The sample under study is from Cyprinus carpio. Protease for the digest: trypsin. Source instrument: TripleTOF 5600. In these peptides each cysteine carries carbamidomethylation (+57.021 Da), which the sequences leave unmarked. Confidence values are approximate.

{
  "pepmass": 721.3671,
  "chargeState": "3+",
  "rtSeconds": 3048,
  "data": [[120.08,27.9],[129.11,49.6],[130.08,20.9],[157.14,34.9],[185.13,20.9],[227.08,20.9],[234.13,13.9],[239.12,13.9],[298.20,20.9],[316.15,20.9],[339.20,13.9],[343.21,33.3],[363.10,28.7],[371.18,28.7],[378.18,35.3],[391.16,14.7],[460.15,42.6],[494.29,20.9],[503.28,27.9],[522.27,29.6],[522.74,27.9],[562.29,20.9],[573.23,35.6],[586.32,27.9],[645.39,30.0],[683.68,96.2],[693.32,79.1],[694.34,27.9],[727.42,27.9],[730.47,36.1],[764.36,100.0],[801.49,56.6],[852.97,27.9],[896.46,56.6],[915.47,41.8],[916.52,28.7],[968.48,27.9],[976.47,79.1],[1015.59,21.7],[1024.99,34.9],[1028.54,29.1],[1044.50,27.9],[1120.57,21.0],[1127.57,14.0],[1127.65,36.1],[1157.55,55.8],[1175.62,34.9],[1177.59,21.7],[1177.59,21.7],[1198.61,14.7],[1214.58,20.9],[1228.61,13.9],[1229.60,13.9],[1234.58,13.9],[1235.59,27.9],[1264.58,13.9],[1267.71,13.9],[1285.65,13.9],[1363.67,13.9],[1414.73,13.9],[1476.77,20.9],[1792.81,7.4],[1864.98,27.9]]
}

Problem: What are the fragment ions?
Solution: y3 +CAK = 378.18, y6 +SVE = 693.32, y7 +A = 764.36, y9++ +LK = 503.28, y10 +D = 1120.57, y11 +D = 1235.59, y12 +K = 1363.67, y13 +L = 1476.77, y16++ +SDL = 896.46, y17++ +C = 976.47, y18++ +P = 1024.99, y18+++ = 683.68, b3 +IPC = 371.18, b5 +SD = 573.23, b10 = 1157.55, internal CSD = 363.10, internal PCSD = 460.15

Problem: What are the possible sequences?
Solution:
- IPCSDLLKDDLKASVECAK - secure, 99%